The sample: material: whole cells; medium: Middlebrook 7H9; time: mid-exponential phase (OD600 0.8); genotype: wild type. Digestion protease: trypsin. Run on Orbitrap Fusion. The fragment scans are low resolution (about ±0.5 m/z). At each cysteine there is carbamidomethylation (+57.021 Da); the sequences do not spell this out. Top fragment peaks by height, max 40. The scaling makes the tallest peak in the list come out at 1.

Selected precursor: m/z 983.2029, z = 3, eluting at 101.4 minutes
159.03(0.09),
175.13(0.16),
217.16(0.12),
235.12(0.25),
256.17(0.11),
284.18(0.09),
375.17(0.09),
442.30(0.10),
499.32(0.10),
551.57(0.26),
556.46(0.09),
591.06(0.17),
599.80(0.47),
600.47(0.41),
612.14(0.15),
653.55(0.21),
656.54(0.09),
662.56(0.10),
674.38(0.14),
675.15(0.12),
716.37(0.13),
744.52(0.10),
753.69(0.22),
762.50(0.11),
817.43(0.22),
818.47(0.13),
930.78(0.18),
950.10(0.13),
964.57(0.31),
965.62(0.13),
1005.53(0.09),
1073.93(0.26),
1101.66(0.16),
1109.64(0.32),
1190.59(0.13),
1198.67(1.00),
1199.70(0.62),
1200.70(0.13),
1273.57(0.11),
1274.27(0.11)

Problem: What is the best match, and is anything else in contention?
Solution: TGPFGGTIAHGLLTLSLLPHFTHQLYR
Match probability: 99%
Other candidates: -

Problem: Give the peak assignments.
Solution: b2 = 159.03; y1 = 175.13; b3 = 256.17; b5-H2O = 442.30; y8++ = 551.57; y9++ = 599.80; b13++ = 612.14; b14-H2O++ = 653.55; y10++ = 656.54; b14++ = 662.56; y5 = 716.37; b16-H2O++ = 753.69; b16++ = 762.50; y6 = 817.43; y6 isotope = 818.47; y25+++ = 930.78; y7 = 964.57; y7 isotope = 965.62; y17++ = 1005.53; y18++ = 1073.93; y8 = 1101.66; b12 = 1109.64; y9 = 1198.67; y9 isotope = 1199.70; y23++ = 1273.57

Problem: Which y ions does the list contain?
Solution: y1, y5, y6, y7, y8, y9, y10, y17, y18, y23 and y25.